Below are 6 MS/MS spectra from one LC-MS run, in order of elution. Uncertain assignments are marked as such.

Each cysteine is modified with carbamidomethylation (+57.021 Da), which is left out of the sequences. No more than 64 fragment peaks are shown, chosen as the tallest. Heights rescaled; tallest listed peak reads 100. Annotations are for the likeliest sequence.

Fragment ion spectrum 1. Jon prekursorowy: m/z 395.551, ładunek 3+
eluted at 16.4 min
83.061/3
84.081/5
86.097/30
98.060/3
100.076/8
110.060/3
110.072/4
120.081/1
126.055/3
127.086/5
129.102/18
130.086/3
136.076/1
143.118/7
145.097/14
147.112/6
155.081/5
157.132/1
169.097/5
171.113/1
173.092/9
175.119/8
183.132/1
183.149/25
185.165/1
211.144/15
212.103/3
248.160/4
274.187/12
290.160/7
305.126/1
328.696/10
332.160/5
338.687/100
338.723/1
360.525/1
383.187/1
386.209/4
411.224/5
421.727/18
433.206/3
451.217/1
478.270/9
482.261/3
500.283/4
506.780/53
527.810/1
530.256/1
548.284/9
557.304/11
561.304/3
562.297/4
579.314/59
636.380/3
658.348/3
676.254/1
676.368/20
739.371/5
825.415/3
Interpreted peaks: {"y1 +R": 175.119, "y2 +V": 274.187, "y4 +PE": 500.283, "y5²⁺ +R": 328.696, "y6²⁺ +D": 386.209, "y7²⁺ +A": 421.727, "y8²⁺ +I": 478.270, "y9²⁺ +G": 506.780, "y10²⁺ +T": 557.304, "b2 +AT": 173.092, "y7-NH3": 825.415, "b2-H2O": 155.081, "b3-H2O": 212.103, "a2": 145.097, "imm. L/I": 86.097}
Sequence: ATGIADRPEVR, very high
Mods: none; Neutral mass: 1183.631 Da; Cleavage: one end was not made by the enzyme; Order not shown by the fragments: P8-E9

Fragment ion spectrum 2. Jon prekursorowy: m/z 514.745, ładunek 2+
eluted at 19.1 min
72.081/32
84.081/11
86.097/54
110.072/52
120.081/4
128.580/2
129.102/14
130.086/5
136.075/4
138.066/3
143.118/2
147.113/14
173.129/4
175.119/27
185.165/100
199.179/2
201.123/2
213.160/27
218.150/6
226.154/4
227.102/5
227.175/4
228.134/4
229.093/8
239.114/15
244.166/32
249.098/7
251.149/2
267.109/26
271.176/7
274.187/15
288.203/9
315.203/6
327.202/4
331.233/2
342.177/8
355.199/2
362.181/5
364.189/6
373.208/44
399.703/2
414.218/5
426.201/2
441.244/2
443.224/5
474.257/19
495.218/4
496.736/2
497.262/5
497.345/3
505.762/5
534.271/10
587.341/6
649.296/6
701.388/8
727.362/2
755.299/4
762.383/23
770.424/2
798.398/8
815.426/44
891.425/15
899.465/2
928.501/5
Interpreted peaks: {"y1 +R": 175.119, "y2 +V": 274.187, "y4 +ME": 534.271, "y5 +D": 649.296, "y6 +L": 762.383, "y7 +E": 891.425, "b2 +HE": 267.109, "b4 +LD": 495.218, "b6 +ME": 755.299, "b2-H2O": 249.098, "b3-H2O": 362.181, "a2": 239.114, "imm. V": 72.081, "imm. L/I": 86.097, "imm. H": 110.072}
Sequence: HELDMEVR, very high
Mods: none; Neutral mass: 1027.475 Da; Cleavage: one end was not made by the enzyme; Order not shown by the fragments: M5-E6

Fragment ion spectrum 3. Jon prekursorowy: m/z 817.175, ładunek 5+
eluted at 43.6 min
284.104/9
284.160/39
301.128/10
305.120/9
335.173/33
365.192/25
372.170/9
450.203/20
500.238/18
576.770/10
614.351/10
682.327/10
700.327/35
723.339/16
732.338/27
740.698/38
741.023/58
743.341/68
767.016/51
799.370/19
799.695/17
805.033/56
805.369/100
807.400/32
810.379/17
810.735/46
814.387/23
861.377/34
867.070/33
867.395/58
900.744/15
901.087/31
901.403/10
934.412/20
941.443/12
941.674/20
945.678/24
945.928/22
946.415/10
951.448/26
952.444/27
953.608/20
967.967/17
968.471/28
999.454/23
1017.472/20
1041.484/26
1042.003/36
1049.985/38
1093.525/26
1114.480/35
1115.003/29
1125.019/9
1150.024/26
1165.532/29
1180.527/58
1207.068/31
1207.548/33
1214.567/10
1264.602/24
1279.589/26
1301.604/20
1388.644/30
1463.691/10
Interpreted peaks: {"y3 +GMK": 335.173, "y4 +N(deam)": 450.203, "y9": 999.454, "y9²⁺": 500.238, "y20²⁺": 1049.985, "y20³⁺": 700.327, "y21³⁺ +E": 743.341, "y22²⁺ +A": 1150.024, "y22³⁺": 767.016, "y23³⁺ +N": 805.033, "y24³⁺ +W": 867.070, "y25³⁺ +T": 900.744, "y26³⁺ +T": 934.412, "b10": 1017.472, "b11 +Y": 1180.527, "b12 +V": 1279.589, "y20-NH3²⁺": 1041.484, "b3-H2O": 284.160, "b14-H2O": 1463.691, "b14-H2O²⁺": 732.338, "internal-WNA": 372.170, "y23³⁺ M+1": 805.369}
Sequence: TSIFTASHDGYVTTWNAETGENDRIEGAGHGNQIN(deam)GMK at M+2, high
Mods: deamidation on N35; Neutral mass: 4080.839 Da (M+2 peak); Order not shown by the fragments: T1-G10, T19-G29, H30-I34, G36-K38

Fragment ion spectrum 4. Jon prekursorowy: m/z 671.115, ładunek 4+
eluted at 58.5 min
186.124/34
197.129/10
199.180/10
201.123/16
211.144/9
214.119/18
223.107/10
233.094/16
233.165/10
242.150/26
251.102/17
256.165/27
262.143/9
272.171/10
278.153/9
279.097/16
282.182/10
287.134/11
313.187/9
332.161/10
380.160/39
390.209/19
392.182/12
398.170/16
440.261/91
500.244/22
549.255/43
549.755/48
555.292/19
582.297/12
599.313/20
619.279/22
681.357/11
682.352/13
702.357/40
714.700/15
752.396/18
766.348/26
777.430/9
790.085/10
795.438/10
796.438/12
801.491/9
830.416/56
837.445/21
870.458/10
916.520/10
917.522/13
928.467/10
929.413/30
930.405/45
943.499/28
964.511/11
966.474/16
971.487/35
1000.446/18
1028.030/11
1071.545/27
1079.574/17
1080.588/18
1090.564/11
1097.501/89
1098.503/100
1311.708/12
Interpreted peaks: {"y8": 964.511, "y11 +PHL": 1311.708, "y13²⁺ +KN": 777.430, "y15²⁺ +AD": 870.458, "y17²⁺ +SD": 971.487, "y18²⁺ +I": 1028.030, "y19²⁺ +S": 1071.545, "y19³⁺": 714.700, "y20³⁺ +L": 752.396, "y21³⁺ +L": 790.085, "y23³⁺ +AA": 837.445, "b3 +AVA": 242.150, "b4 +A": 313.187, "y10-NH3²⁺": 599.313}
Sequence: AVAALLSISDADKNPHLNEFVSQIK at M+1, high
Mods: none; Neutral mass: 2680.431 Da (M+1 peak); Order not shown by the fragments: A1-V2, S9-D10, A11-D12, K13-N14, P15-L17, N18-K25

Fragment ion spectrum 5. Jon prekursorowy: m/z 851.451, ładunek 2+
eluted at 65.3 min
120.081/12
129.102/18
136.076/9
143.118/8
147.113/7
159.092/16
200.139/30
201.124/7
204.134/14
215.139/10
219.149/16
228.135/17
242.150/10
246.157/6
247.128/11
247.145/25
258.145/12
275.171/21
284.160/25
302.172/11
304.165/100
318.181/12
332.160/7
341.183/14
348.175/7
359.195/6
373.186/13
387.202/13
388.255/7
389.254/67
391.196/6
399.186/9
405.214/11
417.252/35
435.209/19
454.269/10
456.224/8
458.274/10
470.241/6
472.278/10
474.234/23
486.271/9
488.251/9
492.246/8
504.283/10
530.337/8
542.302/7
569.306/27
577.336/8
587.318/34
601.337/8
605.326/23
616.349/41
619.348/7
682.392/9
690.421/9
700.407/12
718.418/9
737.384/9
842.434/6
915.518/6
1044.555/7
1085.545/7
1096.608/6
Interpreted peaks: {"y1 +K": 147.113, "y2 +G": 204.134, "y3 +A": 275.171, "y4 +I": 388.255, "y6 +PM": 616.349, "y8 +WI": 915.518, "y9 +E": 1044.555, "y12²⁺ +WDK": 737.384, "b2 +NI": 228.135, "b8": 1085.545, "y1-H2O": 129.102, "y3-NH3": 258.145, "a2": 200.139, "precursor-NH3²⁺": 842.434, "internal-IAG": 242.150, "internal-PMIAG": 470.241, "imm. W": 159.092}
Sequence: NIWDKEWIPMIAGK at M+1, very high
Mods: none; Neutral mass: 1700.887 Da (M+1 peak); Order not shown by the fragments: N1-I2, W3-K5, W7-I8, P9-M10

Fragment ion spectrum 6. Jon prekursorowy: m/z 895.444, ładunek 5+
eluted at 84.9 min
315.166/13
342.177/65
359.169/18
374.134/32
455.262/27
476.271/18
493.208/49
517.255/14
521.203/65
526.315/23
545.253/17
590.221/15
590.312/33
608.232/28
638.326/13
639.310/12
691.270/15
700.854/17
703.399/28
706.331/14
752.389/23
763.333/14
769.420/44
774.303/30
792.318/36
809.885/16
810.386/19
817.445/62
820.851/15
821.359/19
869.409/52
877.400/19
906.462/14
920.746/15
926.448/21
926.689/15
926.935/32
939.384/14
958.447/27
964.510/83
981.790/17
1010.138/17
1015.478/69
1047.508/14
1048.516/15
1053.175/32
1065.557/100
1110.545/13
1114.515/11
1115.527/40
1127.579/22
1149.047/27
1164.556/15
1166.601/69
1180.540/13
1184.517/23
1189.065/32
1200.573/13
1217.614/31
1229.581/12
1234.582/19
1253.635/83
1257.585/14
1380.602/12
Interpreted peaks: {"y4": 526.315, "y9": 1180.540, "y12²⁺ +DTE": 763.333, "y13²⁺ +D": 820.851, "y14²⁺ +L": 877.400, "y20²⁺": 1189.065, "y21²⁺ +H": 1257.585, "y25³⁺": 981.790, "y26³⁺ +T": 1015.478, "y27³⁺ +I": 1053.175, "y31³⁺": 1234.582, "b3 +NNL": 342.177, "b4 +I": 455.262, "b7 +SNI": 769.420, "b10 +PNF": 1127.579, "y8-H2O²⁺": 517.255, "b6-H2O": 638.326, "b6-NH3": 639.310, "b7-NH3": 752.389, "b10-NH3": 1110.545, "internal-ISN": 315.166, "internal-PNF": 359.169, "internal-PNFW": 545.253, "y13²⁺ M+1": 821.359}
Sequence: NNLISNIPNFWITAIMNHPDLNALLDDTEEDCLHHLTR at M+3, moderate; else NNLISNIPNFWITAIMN(deam)HPDLNALLDDTEEDCLHHLTR at M+2, very low
Neutral mass: 4472.184 Da (M+3 peak)

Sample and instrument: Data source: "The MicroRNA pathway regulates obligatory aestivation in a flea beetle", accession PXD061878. Source species: Psylliodes chrysocephalus. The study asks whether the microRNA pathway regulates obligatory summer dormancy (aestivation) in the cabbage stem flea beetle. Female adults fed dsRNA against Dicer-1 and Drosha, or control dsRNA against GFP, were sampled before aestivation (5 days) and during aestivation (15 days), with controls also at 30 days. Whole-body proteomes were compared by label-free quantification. Conditions of this sample: material: whole body, adult females (pool of 4). The digesting enzyme was trypsin. Fragmentation was carried out by HCD, with Q Exactive as the instrument.